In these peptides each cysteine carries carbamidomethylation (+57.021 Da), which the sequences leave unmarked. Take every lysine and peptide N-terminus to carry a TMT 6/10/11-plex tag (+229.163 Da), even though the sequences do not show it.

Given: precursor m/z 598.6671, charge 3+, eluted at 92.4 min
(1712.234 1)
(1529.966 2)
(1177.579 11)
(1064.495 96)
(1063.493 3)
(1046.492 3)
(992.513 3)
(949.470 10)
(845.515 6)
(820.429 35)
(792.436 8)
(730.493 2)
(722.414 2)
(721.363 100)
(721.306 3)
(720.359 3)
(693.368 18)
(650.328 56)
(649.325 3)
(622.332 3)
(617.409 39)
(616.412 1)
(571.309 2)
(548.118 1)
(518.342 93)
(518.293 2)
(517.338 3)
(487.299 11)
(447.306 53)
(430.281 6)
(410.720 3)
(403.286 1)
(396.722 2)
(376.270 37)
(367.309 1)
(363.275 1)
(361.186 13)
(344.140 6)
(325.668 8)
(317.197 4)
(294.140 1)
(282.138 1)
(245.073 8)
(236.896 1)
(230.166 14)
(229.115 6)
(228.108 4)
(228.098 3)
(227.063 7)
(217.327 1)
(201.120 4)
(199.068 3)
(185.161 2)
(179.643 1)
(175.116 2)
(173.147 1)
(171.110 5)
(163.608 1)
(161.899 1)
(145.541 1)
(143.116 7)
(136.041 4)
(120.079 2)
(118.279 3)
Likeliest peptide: VQEAYEDLLQK
Posterior probability: 99%
Competing matches: none
PTMs: only the fixed ones
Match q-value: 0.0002
Organism: Mus musculus
Neutral mass: 1792.979 Da
Fragment matches:
b7: 1064.495
y3: 617.409
y1: 376.270
b5: 820.429
cleaved tag: 230.166
y2-NH3: 487.299
b8: 1177.579
b6: 949.470
a5: 792.436
y5: 845.515
b7-H2O: 1046.492
y4: 730.493

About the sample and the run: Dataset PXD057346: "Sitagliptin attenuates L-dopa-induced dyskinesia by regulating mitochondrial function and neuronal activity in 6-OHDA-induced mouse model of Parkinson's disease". Sample organism: Mus musculus. Sample details: run type: fraction series; material: striatum; mixed conditions: vehicle + L-dopa and sitagliptin + L-dopa; fraction: fraction 05. Digestion was done with trypsin. Acquired on Orbitrap Exploris 240 with HCD.